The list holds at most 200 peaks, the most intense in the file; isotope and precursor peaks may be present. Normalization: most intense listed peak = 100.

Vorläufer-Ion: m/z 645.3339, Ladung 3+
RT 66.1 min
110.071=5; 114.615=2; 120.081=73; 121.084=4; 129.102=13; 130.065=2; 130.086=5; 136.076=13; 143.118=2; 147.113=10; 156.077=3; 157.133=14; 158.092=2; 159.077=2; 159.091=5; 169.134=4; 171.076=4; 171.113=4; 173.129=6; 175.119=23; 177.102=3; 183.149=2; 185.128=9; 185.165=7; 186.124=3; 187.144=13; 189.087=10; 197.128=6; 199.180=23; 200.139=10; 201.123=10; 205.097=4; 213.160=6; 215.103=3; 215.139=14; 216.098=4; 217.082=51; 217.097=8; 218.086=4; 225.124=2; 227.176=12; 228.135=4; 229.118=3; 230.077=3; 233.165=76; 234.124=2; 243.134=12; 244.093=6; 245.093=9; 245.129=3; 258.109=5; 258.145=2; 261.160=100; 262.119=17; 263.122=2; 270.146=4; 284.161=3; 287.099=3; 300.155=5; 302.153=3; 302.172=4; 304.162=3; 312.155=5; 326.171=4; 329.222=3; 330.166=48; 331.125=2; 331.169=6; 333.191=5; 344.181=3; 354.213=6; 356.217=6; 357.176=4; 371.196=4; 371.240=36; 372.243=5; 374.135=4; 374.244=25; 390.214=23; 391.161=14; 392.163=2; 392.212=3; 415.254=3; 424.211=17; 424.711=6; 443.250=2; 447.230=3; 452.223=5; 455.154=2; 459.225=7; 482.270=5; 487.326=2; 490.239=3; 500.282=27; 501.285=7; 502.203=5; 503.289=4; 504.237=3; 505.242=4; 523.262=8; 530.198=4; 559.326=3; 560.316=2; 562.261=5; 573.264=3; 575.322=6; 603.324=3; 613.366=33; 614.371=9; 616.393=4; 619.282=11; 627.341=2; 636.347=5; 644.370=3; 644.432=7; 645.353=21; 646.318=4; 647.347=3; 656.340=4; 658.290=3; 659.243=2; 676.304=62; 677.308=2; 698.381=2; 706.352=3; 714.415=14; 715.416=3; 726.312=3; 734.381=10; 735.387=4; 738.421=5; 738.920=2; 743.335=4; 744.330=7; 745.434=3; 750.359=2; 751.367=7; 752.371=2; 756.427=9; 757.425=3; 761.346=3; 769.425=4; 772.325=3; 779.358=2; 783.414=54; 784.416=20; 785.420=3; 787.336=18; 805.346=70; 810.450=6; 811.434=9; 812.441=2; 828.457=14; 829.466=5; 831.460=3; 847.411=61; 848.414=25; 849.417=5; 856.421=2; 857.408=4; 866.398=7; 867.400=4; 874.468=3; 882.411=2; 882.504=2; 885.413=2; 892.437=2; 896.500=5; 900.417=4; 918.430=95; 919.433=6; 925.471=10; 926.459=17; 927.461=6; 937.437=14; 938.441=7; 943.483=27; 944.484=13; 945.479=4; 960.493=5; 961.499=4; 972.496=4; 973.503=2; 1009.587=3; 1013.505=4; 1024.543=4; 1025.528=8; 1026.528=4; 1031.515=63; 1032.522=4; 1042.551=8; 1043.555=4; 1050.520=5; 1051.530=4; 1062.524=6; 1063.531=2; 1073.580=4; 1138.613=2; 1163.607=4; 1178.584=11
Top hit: FNELTSSLVDNTLEPVR, 99%
Mods: none; Molecular formula: C84H136N22O30; Precursor error: +0.3 ppm; Share of listed intensity explained: 24%; Bonds covered: 11 of 16; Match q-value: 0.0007; Observed mass: 1932.980 Da
Matched peaks: {"120.081": "imm. F", "121.084": "imm. F M+1", "158.092": "y1-NH3", "175.119": "y1", "186.124": "y3^2", "234.124": "a2", "245.093": "b2-NH3", "262.119": "b2", "263.122": "b2 M+1", "284.161": "int. LTS-H2O", "302.172": "int. LTS", "326.171": "int. EPV", "331.125": "int. DNT", "344.181": "int. ELT", "354.213": "y3-NH3", "357.176": "int. NEL", "371.240": "y3", "372.243": "y3 M+1", "374.135": "b3-NH3", "391.161": "b3", "392.163": "b3 M+1", "482.270": "y4-H2O", "500.282": "y4", "501.285": "y4 M+1", "613.366": "y5", "614.371": "y5 M+1", "714.415": "y6", "715.416": "y6 M+1", "761.346": "b7-H2O", "779.358": "b7", "810.450": "y7-H2O", "811.434": "y7-NH3", "812.441": "y7-NH3 M+1", "828.457": "y7", "829.466": "y7 M+1", "892.437": "b8", "925.471": "y8-H2O", "926.459": "y8-NH3", "927.461": "y8-NH3 M+1", "943.483": "y8", "944.484": "y8 M+1", "1024.543": "y9-H2O", "1025.528": "y9-NH3", "1026.528": "y9-NH3 M+1", "1042.551": "y9", "1043.555": "y9 M+1", "1138.613": "y10-NH3"}

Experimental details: Peptides were generated by digestion with trypsin. Setup: Orbitrap Exploris 480, HCD.